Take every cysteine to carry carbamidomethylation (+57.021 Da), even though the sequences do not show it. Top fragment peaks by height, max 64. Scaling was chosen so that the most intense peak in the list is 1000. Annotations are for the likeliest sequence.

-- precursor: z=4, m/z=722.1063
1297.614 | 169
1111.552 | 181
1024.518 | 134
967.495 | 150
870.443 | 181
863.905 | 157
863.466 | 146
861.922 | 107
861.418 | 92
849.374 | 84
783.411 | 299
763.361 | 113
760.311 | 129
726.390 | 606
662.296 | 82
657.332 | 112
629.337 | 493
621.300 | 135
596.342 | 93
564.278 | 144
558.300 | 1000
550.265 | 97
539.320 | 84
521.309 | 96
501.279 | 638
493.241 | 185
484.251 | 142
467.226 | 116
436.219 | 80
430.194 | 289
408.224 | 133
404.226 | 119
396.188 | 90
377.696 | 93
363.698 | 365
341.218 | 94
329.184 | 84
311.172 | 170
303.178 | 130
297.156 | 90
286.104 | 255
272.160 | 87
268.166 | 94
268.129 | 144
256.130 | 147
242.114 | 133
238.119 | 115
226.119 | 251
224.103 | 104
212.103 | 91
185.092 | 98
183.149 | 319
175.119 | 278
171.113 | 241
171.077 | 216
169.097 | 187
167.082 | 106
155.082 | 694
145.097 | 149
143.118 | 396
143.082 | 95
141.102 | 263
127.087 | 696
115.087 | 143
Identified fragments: 558.30: y6 | 127.09: internal-GP-CO | 155.08: internal-GP | 501.28: y5 | 726.39: y8 | 629.34: y7 | 143.12: a2 | 363.70: y8(2+) | 783.41: y9 | 430.19: internal-DKGE | 175.12: y1 | 141.10: internal-PA-CO | 286.10: internal-P[Oxidation]GD | 226.12: internal-GPA | 171.11: b2 | 171.08: internal-P[Oxidation]G | 169.10: internal-PA | 870.44: y10 | 1111.55: y13 | 311.17: b4-H2O | 1297.61: y15 | 967.50: y11 | 256.13: internal-TGP | 863.47: b10 | 268.13: internal-GPP[Oxidation] | 484.25: y11(2+) | 1024.52: y12 | 242.11: internal-GP[Oxidation]A | 408.22: b5-H2O | 303.18: y3 | 404.23: y4 | 467.23: internal-PSGPAG | 238.12: internal-TGP-H2O | 185.09: internal-P[Oxidation]A | 521.31: b6-H2O | 143.08: internal-P[Oxidation]G-CO | 268.17: internal-GPI | 596.34: b7 | 272.16: b3 | 539.32: b6 | 329.18: b4
Proposed peptides: {"GLTGPIGPP[Oxidation]GP[Oxidation]AGAP[Oxidation]GDKGESGPSGPAGPTGAR": "possible", "GLTGPIGP[Oxidation]P[Oxidation]GPAGAP[Oxidation]GDKGESGPSGPAGPTGAR": "unlikely"}
The peaks do not settle the modification site.
Precursor neutral mass: 2884.396 Da

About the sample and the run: The sample was obtained from Homo sapiens. The sample: material: Achilles tendon; extract: fascicle (laser capture). Proteolytic enzyme: trypsin. Acquisition was done on Q Exactive.